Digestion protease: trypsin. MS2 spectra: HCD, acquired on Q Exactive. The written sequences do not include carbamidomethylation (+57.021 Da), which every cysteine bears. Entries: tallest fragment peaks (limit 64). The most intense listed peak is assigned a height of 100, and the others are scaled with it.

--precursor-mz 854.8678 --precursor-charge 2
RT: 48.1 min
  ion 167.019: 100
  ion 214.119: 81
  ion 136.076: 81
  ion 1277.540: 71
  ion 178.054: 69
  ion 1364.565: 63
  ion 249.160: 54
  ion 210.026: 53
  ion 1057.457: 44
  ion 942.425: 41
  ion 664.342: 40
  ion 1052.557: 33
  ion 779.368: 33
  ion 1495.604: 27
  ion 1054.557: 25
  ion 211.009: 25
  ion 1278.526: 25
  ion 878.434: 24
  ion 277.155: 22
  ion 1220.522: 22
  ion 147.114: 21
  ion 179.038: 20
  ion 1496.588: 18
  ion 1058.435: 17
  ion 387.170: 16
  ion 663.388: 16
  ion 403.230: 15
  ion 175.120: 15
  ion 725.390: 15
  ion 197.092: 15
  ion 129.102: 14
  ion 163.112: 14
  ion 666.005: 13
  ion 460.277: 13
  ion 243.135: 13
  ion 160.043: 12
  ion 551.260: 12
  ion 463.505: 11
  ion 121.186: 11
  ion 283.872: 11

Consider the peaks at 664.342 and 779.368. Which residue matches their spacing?
The separation is 115.026, consistent with aspartate (D) at residue mass 115.027.

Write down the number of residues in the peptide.
It contains 14 residues.

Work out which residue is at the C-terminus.
Arginine, symbol R.

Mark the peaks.
214.119 b2, 136.076 imm Y, 1277.540 y10, 1364.565 y11, 1057.457 y8, 942.425 y7, 664.342 y5, 779.368 y6, 1495.604 y12, 1220.522 y9, 403.230 y3, 175.120 y1, 197.092 b2-17

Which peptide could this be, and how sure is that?
1. VNMSGYDYDFNVER - firm

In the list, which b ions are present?
b2.

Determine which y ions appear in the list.
y1, y3, y5, y6, y7, y8, y9, y10, y11 and y12.